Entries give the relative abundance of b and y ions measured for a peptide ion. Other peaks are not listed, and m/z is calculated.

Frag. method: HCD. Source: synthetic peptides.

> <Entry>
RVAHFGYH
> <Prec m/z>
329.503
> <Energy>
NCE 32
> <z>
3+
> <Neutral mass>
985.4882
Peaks
  156.077;1.000 <y_1>
  232.640;0.110 <b_4²⁺>
  256.177;0.170 <b_2>
  306.174;0.030 <b_5²⁺>
  319.140;0.100 <y_2>
  327.214;0.640 <b_3>
  330.648;0.020 <y_5²⁺>
  334.685;0.060 <b_6²⁺>
  376.162;0.130 <y_3>
  464.273;0.370 <b_4>
  523.230;0.090 <y_4>
  668.363;0.020 <b_6>

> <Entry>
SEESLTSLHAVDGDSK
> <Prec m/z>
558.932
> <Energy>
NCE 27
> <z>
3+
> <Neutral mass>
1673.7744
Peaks
  147.113;0.020 <y_1>
  217.082;0.500 <b_2>
  234.145;0.170 <y_2>
  346.124;0.080 <b_3>
  406.193;0.050 <y_4>
  414.696;0.040 <y_8²⁺>
  433.157;0.030 <b_4>
  471.238;0.020 <y_9²⁺>
  514.754;0.100 <y_10²⁺>
  521.220;0.040 <y_5>
  565.278;0.300 <y_11²⁺>
  620.289;0.040 <y_6>
  621.820;0.160 <y_12²⁺>
  665.336;0.480 <y_13²⁺>
  691.326;0.070 <y_7>
  729.857;1.000 <y_14²⁺>
  794.378;0.040 <y_15²⁺>
  828.385;0.080 <y_8>
  941.469;0.020 <y_9>
  1028.501;0.030 <y_10>
  1129.548;0.020 <y_11>

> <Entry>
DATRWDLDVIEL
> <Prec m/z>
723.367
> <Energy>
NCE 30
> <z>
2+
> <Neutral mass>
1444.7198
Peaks
  132.102;0.090 <y_1>
  187.071;0.030 <b_2>
  261.145;0.100 <y_2>
  374.229;0.060 <y_3>
  429.709;0.030 <b_7²⁺>
  444.220;0.040 <b_4>
  487.222;0.100 <b_8²⁺>
  536.757;0.070 <b_9²⁺>
  745.326;0.100 <b_6>
  858.410;0.090 <b_7>
  973.437;0.860 <b_8>
  1072.506;1.000 <b_9>
  1158.615;0.070 <y_9>
  1185.590;0.470 <b_10>
  1314.632;0.090 <b_11>

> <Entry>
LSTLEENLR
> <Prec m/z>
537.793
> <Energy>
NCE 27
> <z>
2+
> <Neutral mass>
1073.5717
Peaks
  175.119;0.050 <y_1>
  201.123;0.250 <b_2>
  266.148;0.050 <y_4²⁺>
  288.203;0.030 <y_2>
  302.171;0.080 <b_3>
  330.669;0.010 <y_5²⁺>
  387.211;0.120 <y_6²⁺>
  402.246;0.100 <y_3>
  415.255;0.020 <b_4>
  437.735;0.140 <y_7²⁺>
  481.251;0.040 <y_8²⁺>
  531.289;0.360 <y_4>
  660.331;1.000 <y_5>
  773.415;0.490 <y_6>
  874.463;0.560 <y_7>
  961.495;0.350 <y_8>

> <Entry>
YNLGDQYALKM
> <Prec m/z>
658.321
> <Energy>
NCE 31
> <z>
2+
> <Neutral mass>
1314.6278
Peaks
  150.058;0.050 <y_1>
  278.114;1.000 <b_2>
  278.153;0.390 <y_2>
  391.198;0.040 <b_3>
  391.237;0.090 <y_3>
  462.274;0.110 <y_4>
  519.768;0.030 <y_9²⁺>
  563.246;0.020 <b_5>
  625.338;0.080 <y_5>
  691.305;0.020 <b_6>
  753.396;0.060 <y_6>
  868.423;0.080 <y_7>
  925.445;0.400 <y_8>
  1038.529;0.300 <y_9>
  1152.572;0.080 <y_10>

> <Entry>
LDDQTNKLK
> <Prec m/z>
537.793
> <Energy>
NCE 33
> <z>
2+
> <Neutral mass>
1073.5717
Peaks
  147.113;0.520 <y_1>
  229.118;0.550 <b_2>
  260.197;0.260 <y_2>
  344.145;0.250 <b_3>
  366.224;0.090 <y_6²⁺>
  388.292;0.150 <y_3>
  423.738;0.630 <y_7²⁺>
  481.251;0.760 <y_8²⁺>
  502.335;0.270 <y_4>
  573.251;0.070 <b_5>
  603.382;0.690 <y_5>
  687.294;0.040 <b_6>
  731.441;0.350 <y_6>
  815.389;0.250 <b_7>
  846.468;0.890 <y_7>
  928.473;0.180 <b_8>
  961.495;1.000 <y_8>

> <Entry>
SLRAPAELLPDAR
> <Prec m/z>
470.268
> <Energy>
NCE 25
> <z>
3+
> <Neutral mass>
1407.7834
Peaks
  175.119;0.010 <y_1>
  229.622;0.270 <y_4²⁺>
  246.156;0.380 <y_2>
  263.161;0.010 <b_5²⁺>
  286.164;0.040 <y_5²⁺>
  298.679;0.020 <b_6²⁺>
  361.183;0.040 <y_3>
  363.201;0.100 <b_7²⁺>
  419.743;0.220 <b_8²⁺>
  428.262;0.010 <b_4>
  458.236;1.000 <y_4>
  476.285;0.040 <b_9²⁺>
  571.320;0.130 <y_5>
  596.352;0.060 <b_6>
  684.404;0.050 <y_6>
  725.394;0.340 <b_7>
  838.478;0.420 <b_8>
  951.562;0.060 <b_9>

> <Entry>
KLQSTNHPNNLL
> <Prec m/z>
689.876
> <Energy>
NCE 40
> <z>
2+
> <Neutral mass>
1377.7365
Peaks
  132.102;0.067 <y_1>
  242.186;0.367 <b_2>
  245.186;0.133 <y_2>
  370.245;0.233 <b_3>
  405.217;0.167 <b_7²⁺>
  510.765;0.333 <b_9²⁺>
  558.325;0.067 <b_5>
  567.786;0.400 <b_10²⁺>
  570.325;0.467 <y_5>
  624.328;0.033 <b_11²⁺>
  672.367;0.333 <b_6>
  707.383;0.133 <y_6>
  809.426;1.000 <b_7>
  821.426;0.033 <y_7>
  1009.506;0.100 <y_9>
  1020.522;0.067 <b_9>
  1250.649;0.067 <y_11>

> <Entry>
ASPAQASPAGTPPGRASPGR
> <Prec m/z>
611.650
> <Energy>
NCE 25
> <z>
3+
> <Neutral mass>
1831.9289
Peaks
  159.076;0.077 <b_2>
  327.166;0.115 <b_4>
  447.749;0.115 <y_9²⁺>
  455.225;0.192 <b_5>
  526.262;0.154 <b_6>
  526.783;0.038 <y_11²⁺>
  610.828;1.000 <y_13²⁺>
  613.294;0.115 <b_7>
  654.344;0.846 <y_14²⁺>
  689.863;0.885 <y_15²⁺>
  753.892;0.538 <y_16²⁺>
  789.411;0.192 <y_17²⁺>
  837.937;0.231 <y_18²⁺>

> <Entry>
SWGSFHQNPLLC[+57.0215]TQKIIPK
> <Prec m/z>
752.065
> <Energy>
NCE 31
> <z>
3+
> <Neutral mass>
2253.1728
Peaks
  147.113;0.160 <y_1>
  244.166;1.000 <y_2>
  274.119;0.280 <b_2>
  331.140;0.040 <b_3>
  357.250;0.100 <y_3>
  470.334;0.050 <y_4>
  472.704;0.120 <b_8²⁺>
  494.286;0.020 <y_8²⁺>
  521.230;0.140 <b_9²⁺>
  550.828;0.020 <y_9²⁺>
  577.773;0.070 <b_10²⁺>
  598.429;0.050 <y_5>
  634.315;0.050 <b_11²⁺>
  655.897;0.050 <y_11²⁺>
  702.299;0.060 <b_6>
  712.918;0.010 <y_12²⁺>
  726.487;0.030 <y_6>
  776.948;0.010 <y_13²⁺>
  827.535;0.090 <y_7>
  830.358;0.070 <b_7>
  845.477;0.040 <y_14²⁺>
  892.930;0.020 <b_15²⁺>
  944.401;0.360 <b_8>
  949.473;0.220 <b_16²⁺>
  987.566;0.240 <y_8>
  991.038;0.140 <y_17²⁺>
  1006.015;0.110 <b_17²⁺>
  1100.650;0.150 <y_9>
  1154.538;0.110 <b_10>
  1267.622;0.070 <b_11>
  1310.786;0.050 <y_11>
  1424.829;0.020 <y_12>
  1427.652;0.020 <b_12>

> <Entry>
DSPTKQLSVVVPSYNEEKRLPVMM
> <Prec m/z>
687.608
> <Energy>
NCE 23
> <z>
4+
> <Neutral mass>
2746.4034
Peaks
  150.058;0.030 <y_1>
  203.066;0.040 <b_2>
  385.706;0.010 <b_7²⁺>
  429.222;0.040 <b_8²⁺>
  478.756;0.090 <b_9²⁺>
  528.290;0.260 <b_10²⁺>
  531.930;0.170 <y_13³⁺>
  564.953;0.050 <y_14³⁺>
  577.824;0.090 <b_11²⁺>
  657.320;0.030 <b_6>
  748.865;0.020 <y_12²⁺>
  770.404;0.020 <b_7>
  797.392;1.000 <y_13²⁺>
  846.926;0.190 <y_14²⁺>
  849.122;0.080 <y_22³⁺>
  857.436;0.050 <b_8>
  896.460;0.200 <y_15²⁺>
  945.994;0.050 <y_16²⁺>
  956.505;0.120 <b_9>
  989.510;0.030 <y_17²⁺>
  1055.573;0.060 <b_10>
  1154.642;0.020 <b_11>

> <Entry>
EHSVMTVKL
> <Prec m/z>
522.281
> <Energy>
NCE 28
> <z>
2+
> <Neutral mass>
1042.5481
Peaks
  132.102;0.090 <y_1>
  260.197;0.890 <y_2>
  267.109;0.930 <b_2>
  354.141;0.160 <b_3>
  359.265;0.120 <y_3>
  453.209;0.110 <b_4>
  456.734;0.240 <b_8²⁺>
  457.760;0.420 <y_8²⁺>
  460.313;0.160 <y_4>
  584.250;0.150 <b_5>
  591.353;0.290 <y_5>
  685.297;0.290 <b_6>
  690.422;0.170 <y_6>
  777.454;1.000 <y_7>
  784.366;0.320 <b_7>
  912.461;0.040 <b_8>

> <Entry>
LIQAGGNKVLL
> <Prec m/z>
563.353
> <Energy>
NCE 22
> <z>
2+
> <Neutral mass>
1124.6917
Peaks
  132.102;0.200 <y_1>
  227.175;0.260 <b_2>
  245.186;0.620 <y_2>
  344.254;0.020 <y_3>
  355.234;0.290 <b_3>
  391.730;0.060 <b_8²⁺>
  426.271;0.130 <b_4>
  441.264;0.580 <b_9²⁺>
  450.269;0.510 <y_9²⁺>
  483.293;0.030 <b_5>
  497.806;0.440 <b_10²⁺>
  506.811;0.060 <y_10²⁺>
  540.314;0.030 <b_6>
  586.392;0.020 <y_5>
  643.414;0.060 <y_6>
  654.357;0.020 <b_7>
  700.435;0.290 <y_7>
  771.472;0.310 <y_8>
  782.452;0.190 <b_8>
  881.520;1.000 <b_9>
  899.531;0.180 <y_9>
  994.604;0.200 <b_10>